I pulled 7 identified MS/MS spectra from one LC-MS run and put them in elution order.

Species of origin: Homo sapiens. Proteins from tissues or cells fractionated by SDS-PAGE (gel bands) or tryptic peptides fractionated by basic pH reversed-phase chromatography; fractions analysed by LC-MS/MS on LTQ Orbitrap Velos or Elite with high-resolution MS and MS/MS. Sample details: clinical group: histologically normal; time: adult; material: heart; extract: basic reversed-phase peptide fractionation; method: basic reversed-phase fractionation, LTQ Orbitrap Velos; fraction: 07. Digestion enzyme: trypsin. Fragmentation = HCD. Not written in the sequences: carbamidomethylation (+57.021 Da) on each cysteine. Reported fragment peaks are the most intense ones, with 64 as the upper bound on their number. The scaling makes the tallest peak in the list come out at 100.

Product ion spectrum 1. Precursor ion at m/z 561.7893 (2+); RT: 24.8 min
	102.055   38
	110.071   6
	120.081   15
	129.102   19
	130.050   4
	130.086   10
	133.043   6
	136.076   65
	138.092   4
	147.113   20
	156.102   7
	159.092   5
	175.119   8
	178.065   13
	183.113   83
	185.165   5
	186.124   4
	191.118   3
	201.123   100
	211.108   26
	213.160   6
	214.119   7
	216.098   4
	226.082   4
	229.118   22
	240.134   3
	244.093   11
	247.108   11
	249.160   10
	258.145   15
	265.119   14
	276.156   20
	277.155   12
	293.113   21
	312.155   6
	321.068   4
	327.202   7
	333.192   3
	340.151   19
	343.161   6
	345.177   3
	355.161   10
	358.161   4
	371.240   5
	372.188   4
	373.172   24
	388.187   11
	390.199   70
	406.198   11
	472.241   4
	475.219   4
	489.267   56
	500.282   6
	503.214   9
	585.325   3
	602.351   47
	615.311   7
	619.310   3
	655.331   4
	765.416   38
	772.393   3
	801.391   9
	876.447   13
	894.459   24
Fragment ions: y1 = 147.113, y2 = 276.156, y3 = 390.199, y4 = 489.267, y5 = 602.351, y6 = 765.416, y7 = 894.459, b2 = 229.118, b3 = 358.161, y1-18 = 129.102, y1-17 = 130.086, y2-18 = 258.145, y3-18 = 372.188, y3-17 = 373.172, y4-17 = 472.241, y5-17 = 585.325, y7-18 = 876.447, b2-18 = 211.108, b3-18 = 340.151, b4-18 = 503.214, a1 = 102.055, a2 = 201.123, internal-LV-28 = 185.165, internal-VN-28 = 186.124, internal-LV = 213.160, internal-VN = 214.119, internal-NE-28 = 216.098, internal-NE-18 = 226.082, internal-NE = 244.093, internal-YL-28 = 249.160, internal-EY-28 = 265.119, internal-YL = 277.155, internal-EY = 293.113, internal-LVN = 327.202, internal-VNE = 343.161, internal-EYL-18 = 388.187, internal-EYL = 406.198, imm(Y) = 136.076
Possible sequences:
#1 Q(+0.98)VEYLVNEK [99%]
Modified residues: deamidation on Q1
Backbone bonds with an ion: 7 of 8
Measured neutral mass: 1121.564 Da

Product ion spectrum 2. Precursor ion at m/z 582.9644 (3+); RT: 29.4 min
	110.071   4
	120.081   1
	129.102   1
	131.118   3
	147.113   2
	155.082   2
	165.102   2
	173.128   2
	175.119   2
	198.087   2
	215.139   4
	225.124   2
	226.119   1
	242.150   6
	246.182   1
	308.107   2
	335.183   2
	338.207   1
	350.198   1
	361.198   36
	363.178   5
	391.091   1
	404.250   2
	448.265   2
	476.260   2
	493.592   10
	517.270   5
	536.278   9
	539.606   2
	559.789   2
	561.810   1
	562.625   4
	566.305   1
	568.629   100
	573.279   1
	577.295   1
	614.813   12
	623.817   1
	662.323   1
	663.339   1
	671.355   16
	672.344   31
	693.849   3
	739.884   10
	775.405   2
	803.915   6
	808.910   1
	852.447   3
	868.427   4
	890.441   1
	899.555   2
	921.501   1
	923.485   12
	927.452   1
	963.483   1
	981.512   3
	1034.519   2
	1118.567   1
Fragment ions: y1 = 175.119, y2 = 361.198, y4 = 573.279, y11^2 = 614.813, y12^2 = 671.355, y13^2 = 739.884, y13^3 = 493.592, y14^2 = 775.405, y14^3 = 517.270, y15^2 = 803.915, y15^3 = 536.278, b2 = 198.087, b14^2 = 693.849, y8-17 = 927.452, precursor-17^3 = 577.295, imm(H) = 110.071
Possible sequences:
#1 (+43.01)-PGAHINAVGASRPDWR [99%]
Modified residues: carbamylation on the N-terminus
Backbone bonds with an ion: 8 of 15
Measured neutral mass: 1745.871 Da

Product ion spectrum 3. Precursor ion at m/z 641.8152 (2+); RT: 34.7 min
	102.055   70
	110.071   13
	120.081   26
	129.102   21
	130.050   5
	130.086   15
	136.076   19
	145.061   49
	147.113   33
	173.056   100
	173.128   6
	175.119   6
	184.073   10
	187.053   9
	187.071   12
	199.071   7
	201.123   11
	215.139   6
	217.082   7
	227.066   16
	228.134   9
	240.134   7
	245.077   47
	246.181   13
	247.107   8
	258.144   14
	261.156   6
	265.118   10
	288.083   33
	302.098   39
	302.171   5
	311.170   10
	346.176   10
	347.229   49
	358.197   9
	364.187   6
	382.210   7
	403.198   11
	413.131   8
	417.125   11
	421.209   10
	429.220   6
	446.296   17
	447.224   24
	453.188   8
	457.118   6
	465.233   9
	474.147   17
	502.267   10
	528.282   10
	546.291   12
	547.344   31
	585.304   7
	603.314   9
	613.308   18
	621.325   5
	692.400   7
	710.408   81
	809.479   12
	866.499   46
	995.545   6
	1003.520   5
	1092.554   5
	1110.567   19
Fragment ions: y1 = 147.113, y2 = 246.181, y3 = 347.229, y4 = 446.296, y5 = 547.344, y6 = 710.408, y7 = 809.479, y8 = 866.499, y9 = 995.545, y10 = 1110.567, b1 = 173.056, b2 = 288.083, b3 = 417.125, b4 = 474.147, y1-18 = 129.102, y1-17 = 130.086, y6-18 = 692.400, y10-18 = 1092.554, a1 = 145.061, internal-TV-28 = 173.128, internal-EG = 187.071, internal-TV = 201.123, internal-DE-28 = 217.082, internal-DE-18 = 227.066, internal-DE = 245.077, internal-YT-18 = 247.107, internal-YT = 265.118, internal-DEG = 302.098, internal-TVT = 302.171, internal-VYT-18 = 346.176, internal-VYT = 364.187, internal-GVYT = 421.209, internal-YTVT = 465.233, imm(E) = 102.055, imm(Y) = 136.076
Possible sequences:
#1 (+43.01)-EDEGVYTVTVK [99%]
Modified residues: carbamylation on the N-terminus
Backbone bonds with an ion: 10 of 10
Measured neutral mass: 1281.616 Da

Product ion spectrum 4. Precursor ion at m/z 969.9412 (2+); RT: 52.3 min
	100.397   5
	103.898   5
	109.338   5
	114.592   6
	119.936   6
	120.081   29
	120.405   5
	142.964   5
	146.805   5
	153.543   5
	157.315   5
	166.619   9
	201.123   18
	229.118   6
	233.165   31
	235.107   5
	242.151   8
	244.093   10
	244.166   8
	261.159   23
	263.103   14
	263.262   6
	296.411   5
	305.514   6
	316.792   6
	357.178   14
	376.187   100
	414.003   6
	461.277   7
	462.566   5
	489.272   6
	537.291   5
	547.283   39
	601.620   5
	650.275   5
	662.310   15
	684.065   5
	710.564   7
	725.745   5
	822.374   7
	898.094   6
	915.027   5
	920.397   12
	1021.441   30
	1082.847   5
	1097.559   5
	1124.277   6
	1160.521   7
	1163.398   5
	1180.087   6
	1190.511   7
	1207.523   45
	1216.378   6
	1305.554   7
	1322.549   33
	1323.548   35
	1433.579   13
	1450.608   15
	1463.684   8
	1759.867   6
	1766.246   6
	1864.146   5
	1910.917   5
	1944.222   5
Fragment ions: y4 = 547.283, y5 = 662.310, y7 = 920.397, y8 = 1021.441, y9 = 1207.523, y10 = 1322.549, y11 = 1450.608, b2 = 261.159, b3 = 376.187, b4 = 489.272, y11-17 = 1433.579, a2 = 233.165, a4 = 461.277, internal-DL-28 = 201.123, internal-DL = 229.118, internal-FD-28 = 235.107, internal-LQ = 242.151, internal-QD = 244.093, internal-FD = 263.103, internal-DLQ = 357.178, imm(F) = 120.081, y10 isotope = 1323.548
Possible sequences:
#1 IFDLQDWTQ(+0.98)EDERDK [99%]
Modified residues: deamidation on Q9
Backbone bonds with an ion: 9 of 14
Measured neutral mass: 1937.868 Da

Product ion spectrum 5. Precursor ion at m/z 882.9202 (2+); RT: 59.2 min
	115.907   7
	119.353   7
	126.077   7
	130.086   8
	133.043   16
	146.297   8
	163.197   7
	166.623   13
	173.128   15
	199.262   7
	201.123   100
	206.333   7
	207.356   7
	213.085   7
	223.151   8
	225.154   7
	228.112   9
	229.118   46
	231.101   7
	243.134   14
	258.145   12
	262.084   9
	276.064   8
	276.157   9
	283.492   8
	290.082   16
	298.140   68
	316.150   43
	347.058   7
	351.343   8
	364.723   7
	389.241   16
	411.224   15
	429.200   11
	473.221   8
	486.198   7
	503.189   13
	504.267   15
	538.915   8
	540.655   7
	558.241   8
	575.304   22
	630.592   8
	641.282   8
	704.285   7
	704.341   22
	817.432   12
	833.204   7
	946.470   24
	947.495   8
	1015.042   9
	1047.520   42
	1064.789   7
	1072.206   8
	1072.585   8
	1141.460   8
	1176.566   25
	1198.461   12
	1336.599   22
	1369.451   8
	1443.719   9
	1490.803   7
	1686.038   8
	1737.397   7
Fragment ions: y2 = 276.157, y3 = 389.241, y4 = 504.267, y5 = 575.304, y6 = 704.341, y7 = 817.432, y8 = 946.470, y9 = 1047.520, y10 = 1176.566, y11 = 1336.599, b2 = 229.118, b3 = 316.150, y1-17 = 130.086, y2-18 = 258.145, b3-18 = 298.140, b4-18 = 411.224, a2 = 201.123, internal-EL = 243.134, internal-CQ(+0.98)-28 = 262.084, internal-CQ(+0.98) = 290.082, internal-LEAD = 429.200, imm(C(cam)) = 133.043
Possible sequences:
#1 DLSLCQ(+0.98)TELEADLEK [99%]
Modified residues: deamidation on Q6
Backbone bonds with an ion: 12 of 14
Measured neutral mass: 1763.826 Da

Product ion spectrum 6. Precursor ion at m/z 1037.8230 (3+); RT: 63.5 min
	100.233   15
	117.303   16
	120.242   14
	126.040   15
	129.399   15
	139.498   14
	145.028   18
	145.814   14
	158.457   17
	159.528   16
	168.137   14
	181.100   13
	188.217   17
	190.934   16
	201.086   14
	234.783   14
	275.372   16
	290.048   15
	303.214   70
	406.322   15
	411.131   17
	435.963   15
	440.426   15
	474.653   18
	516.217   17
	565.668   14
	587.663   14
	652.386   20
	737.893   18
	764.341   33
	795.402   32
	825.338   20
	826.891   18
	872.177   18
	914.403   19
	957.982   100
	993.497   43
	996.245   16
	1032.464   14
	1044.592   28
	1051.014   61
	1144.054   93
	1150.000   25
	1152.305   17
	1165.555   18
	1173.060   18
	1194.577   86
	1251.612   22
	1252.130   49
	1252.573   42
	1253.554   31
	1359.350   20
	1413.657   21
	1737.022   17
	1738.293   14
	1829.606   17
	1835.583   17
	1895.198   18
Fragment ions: y2 = 303.214, y13^2 = 737.893, y14^2 = 795.402, y17^2 = 957.982, y18^2 = 993.497, y19^2 = 1051.014, y20^2 = 1144.054, y21^2 = 1194.577, b2 = 201.086, b7 = 825.338, internal-SCY = 411.131
Possible sequences:
#1 AESCYLTWDAPLDN(+0.98)GGSEITHYVIDKR [90%]
Modified residues: deamidation on N14
Backbone bonds with an ion: 9 of 26
Measured neutral mass: 3110.447 Da

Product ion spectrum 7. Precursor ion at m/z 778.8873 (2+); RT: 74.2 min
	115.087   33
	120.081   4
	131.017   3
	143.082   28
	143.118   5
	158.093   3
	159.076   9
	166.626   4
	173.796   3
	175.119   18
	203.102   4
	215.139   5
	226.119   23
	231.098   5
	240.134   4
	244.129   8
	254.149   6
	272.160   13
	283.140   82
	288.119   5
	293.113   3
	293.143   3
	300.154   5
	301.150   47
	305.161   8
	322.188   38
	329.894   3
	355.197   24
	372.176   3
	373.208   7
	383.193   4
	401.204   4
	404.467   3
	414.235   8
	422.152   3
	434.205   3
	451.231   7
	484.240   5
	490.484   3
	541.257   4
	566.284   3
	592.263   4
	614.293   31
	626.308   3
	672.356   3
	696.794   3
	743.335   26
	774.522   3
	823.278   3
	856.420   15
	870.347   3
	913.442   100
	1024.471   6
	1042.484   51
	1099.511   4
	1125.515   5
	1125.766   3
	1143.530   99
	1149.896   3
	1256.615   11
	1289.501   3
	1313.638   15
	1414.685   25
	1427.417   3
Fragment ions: y1 = 175.119, y2 = 322.188, y3 = 451.231, y4 = 614.293, y5 = 743.335, y6 = 856.420, y7 = 913.442, y8 = 1042.484, y9 = 1143.530, y10 = 1256.615, y11 = 1313.638, y12 = 1414.685, b1 = 143.082, b2 = 244.129, b3 = 301.150, b4 = 414.235, y1-17 = 158.093, y2-17 = 305.161, y3-17 = 434.205, y8-18 = 1024.471, y9-18 = 1125.515, b2-18 = 226.119, b3-18 = 283.140, a1 = 115.087, internal-TG = 159.076, internal-TE-28 = 203.102, internal-LT = 215.139, internal-TE = 231.098, internal-TGL-18 = 254.149, internal-TGL = 272.160, internal-TEG = 288.119, internal-EY = 293.113, internal-EGL = 300.154, internal-TGLT = 373.208, internal-GLTE = 401.204, imm(F) = 120.081
Possible sequences:
#1 (+43.01)-VTGLTEGLEYEFR [99%]
Modified residues: carbamylation on the N-terminus
Backbone bonds with an ion: 12 of 12
Measured neutral mass: 1555.760 Da